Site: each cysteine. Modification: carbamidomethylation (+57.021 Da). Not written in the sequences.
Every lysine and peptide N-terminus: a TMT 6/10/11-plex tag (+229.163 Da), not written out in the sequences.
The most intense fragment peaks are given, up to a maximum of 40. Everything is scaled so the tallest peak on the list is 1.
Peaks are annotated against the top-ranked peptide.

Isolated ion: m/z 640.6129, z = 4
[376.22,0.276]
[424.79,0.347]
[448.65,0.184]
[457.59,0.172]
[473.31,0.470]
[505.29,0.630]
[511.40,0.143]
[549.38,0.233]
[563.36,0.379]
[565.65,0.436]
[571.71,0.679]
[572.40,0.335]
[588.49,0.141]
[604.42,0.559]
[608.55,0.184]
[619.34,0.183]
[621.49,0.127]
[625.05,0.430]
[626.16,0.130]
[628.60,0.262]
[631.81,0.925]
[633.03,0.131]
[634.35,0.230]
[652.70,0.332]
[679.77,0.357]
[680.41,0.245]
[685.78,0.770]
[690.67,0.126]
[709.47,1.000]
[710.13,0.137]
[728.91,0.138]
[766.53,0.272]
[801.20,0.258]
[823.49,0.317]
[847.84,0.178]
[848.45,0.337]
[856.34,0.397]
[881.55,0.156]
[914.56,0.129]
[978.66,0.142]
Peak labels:
376.22 → y1 +K
505.29 → y2 +E
604.42 → y3 +V
848.45 → y5 +PF
424.79 → y5^2+
709.47 → y8^2+ +PKD
473.31 → y8^3+
766.53 → y9^2+ +N
511.40 → y9^3+
823.49 → y10^2+ +N
549.38 → y10^3+
571.71 → b9^2+
856.34 → b12^2+ +PKD
978.66 → b14^2+ +PF
914.56 → b7 or y12-18^2+
Suggested sequence: GVNVDSLNNPKDPFVEK, probability 99%
Chemical formula: C106[13C]12H190N25[15N]3O34
Error: -3.4 ppm
Backbone bonds with an ion: 7 of 16
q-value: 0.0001
Peptide ends: one end was not made by the enzyme
Order not fixed by the main ion series: G1-L7, P10-D12, P13-F14

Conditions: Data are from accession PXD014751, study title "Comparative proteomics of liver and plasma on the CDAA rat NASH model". organism=Rattus norvegicus. Conditions of this sample: strain: Han Wistar (RjHan:WI); time: 12 weeks on diet; diet: CDAA and CSAA animals mixed in one TMT plex. Proteins were subjected to digestion with trypsin. Precursors were fragmented using CID; instrument: Orbitrap Fusion Lumos. Low-resolution MS/MS; allow 0.5 m/z on fragment masses.